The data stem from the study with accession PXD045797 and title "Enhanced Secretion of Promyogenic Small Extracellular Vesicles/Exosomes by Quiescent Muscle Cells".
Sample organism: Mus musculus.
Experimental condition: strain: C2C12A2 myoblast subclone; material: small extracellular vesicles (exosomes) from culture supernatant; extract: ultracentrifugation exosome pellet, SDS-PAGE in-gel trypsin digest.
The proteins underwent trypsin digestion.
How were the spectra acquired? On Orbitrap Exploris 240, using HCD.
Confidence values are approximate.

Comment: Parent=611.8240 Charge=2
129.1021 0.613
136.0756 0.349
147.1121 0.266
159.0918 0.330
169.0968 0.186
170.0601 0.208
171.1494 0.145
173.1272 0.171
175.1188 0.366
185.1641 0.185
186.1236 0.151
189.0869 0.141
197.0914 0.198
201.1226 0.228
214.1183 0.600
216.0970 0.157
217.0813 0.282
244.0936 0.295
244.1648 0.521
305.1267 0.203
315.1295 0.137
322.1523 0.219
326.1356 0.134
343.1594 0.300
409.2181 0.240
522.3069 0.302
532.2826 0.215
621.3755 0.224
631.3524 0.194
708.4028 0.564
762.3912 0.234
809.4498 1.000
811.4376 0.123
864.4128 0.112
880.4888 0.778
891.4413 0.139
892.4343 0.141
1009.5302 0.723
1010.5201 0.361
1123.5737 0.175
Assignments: imm Y (136.0756), y1 (175.1188), a2 (186.1236), internal TS (189.0869), b2-NH3 (197.0914), b2 (214.1183), internal NE-CO (216.0970), internal NE (244.0936), internal NEA (315.1295), b3-NH3 (326.1356), b3 (343.1594), y3 (409.2181), y4 (522.3069), y5 (621.3755), y6 (708.4028), y7 (809.4498), y8 (880.4888), y9 (1009.5302), y10 (1123.5737)
Possible peptides:
#1 VNEATSVLYAR (0.99)
Mods: none
Theoretical neutral mass: 1221.6354 Da
Protein match: Zinc finger ZZ-type and EF-hand domain-containing protein 1 (Zzef1, Q5SSH7)
Protein positions: 2573-2583
Precursor neutral mass: 1221.633 Da
Order not fixed by the main ion series: Y9-A10